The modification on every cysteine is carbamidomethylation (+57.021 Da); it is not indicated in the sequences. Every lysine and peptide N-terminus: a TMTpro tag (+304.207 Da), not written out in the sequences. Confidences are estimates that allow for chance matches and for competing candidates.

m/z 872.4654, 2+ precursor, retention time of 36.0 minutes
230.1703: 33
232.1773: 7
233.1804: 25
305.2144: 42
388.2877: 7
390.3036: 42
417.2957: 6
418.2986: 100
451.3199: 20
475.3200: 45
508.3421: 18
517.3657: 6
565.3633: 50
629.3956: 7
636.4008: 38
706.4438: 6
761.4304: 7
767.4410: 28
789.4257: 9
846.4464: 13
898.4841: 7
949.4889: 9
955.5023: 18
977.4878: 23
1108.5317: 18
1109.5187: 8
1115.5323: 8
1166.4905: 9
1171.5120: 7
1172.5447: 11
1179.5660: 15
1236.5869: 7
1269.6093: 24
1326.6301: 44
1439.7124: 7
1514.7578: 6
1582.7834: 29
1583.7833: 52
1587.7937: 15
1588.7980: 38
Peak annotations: 418.2986 [b1]; 565.3633 [y3]; 475.3200 [b2]; 1326.6301 [y11]; 305.2144 [cleaved tag]; 390.3036 [a1]; 636.4008 [y4]; 767.4410 [y5]; 1269.6093 [y10]; 977.4878 [b7]; 451.3199 [y1]; 1108.5317 [b8]; 508.3421 [y2]; 955.5023 [y7]; 1179.5660 [b9]; 846.4464 [b6]; 949.4889 [a7]; 789.4257 [b5]; 1115.5323 [y8]; 761.4304 [a5]; 629.3956 [b4]; 1236.5869 [b10]; 898.4841 [y6]
Hits:
* LGPGCGMMAGGK: very strong, 99%
Modified residues: only the fixed ones; Calculated monoisotopic mass: 1742.9127 Da; Mass error: +2.0 ppm; Explained intensity: 68%; Bonds covered: 10 of 11; Protein match: Elongator complex protein 4 (ELP4, Q96EB1); Location: 408-419; Measured neutral mass: 1742.916 Da; Residues the ladder does not order: P3-G4

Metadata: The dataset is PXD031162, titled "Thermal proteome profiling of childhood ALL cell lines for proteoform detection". Species: Homo sapiens. Experimental condition: material: cells; health: childhood B cell precursor acute lymphoblastic leukemia; extract: soluble protein after heat treatment; fraction: 56. The peptides result from digestion with trypsin. Instrument: Q Exactive HF; fragmentation: HCD.